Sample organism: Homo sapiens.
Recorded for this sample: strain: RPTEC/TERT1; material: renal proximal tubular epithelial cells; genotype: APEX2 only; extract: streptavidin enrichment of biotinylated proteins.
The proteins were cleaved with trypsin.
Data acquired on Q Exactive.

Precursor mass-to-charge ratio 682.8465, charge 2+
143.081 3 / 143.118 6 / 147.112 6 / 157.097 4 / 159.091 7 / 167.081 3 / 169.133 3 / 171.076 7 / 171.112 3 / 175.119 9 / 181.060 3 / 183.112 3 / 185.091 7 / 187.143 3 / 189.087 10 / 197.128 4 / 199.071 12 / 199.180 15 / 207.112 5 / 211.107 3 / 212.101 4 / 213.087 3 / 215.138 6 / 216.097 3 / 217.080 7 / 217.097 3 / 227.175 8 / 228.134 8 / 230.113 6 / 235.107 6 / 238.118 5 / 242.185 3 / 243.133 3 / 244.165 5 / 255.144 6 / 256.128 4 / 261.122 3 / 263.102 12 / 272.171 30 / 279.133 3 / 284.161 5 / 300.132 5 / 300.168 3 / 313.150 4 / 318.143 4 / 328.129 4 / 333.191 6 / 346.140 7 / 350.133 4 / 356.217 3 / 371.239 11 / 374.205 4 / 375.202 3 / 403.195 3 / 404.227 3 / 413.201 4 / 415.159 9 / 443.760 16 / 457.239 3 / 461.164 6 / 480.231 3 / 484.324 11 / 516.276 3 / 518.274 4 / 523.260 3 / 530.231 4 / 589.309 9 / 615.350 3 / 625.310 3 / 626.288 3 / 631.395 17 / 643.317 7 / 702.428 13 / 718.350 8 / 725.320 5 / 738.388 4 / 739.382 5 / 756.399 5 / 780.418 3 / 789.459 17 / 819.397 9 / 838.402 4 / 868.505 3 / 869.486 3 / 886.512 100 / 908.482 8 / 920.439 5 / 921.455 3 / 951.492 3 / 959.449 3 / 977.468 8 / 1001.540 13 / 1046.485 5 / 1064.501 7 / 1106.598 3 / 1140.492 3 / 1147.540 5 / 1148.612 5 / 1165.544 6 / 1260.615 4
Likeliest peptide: ESFDPSAFLVPR, probability 99%
Chemical formula: C63H93N15O19
Calculated monoisotopic mass: 1363.6772 Da
Mass error: +0.9 ppm
Intensity explained: 54%
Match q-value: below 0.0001
Order taken from the database: E1-S2
Ions assigned:
157.097 internal PS-CO
167.081 internal PS-H2O
169.133 internal VP-CO
175.119 y1+
185.091 internal PS
189.087 a2+
197.128 internal VP
199.071 b2-H2O+
207.112 internal SF-CO
213.087 internal DP
217.080 b2+
217.097 internal SF-H2O
235.107 internal SF
238.118 internal PSA-H2O
255.144 y2-NH3+
256.128 internal PSA
263.102 internal FD
272.171 y2+
346.140 b3-H2O+
350.133 internal SFD
371.239 y3+
403.195 internal PSAF
443.760 y8++
461.164 b4-H2O+
484.324 y4+
615.350 internal PSAFLV
631.395 y5+
702.428 y6+
789.459 y7+
868.505 y8-H2O+
869.486 y8-NH3+
886.512 y8+
1001.540 y9+
1148.612 y10+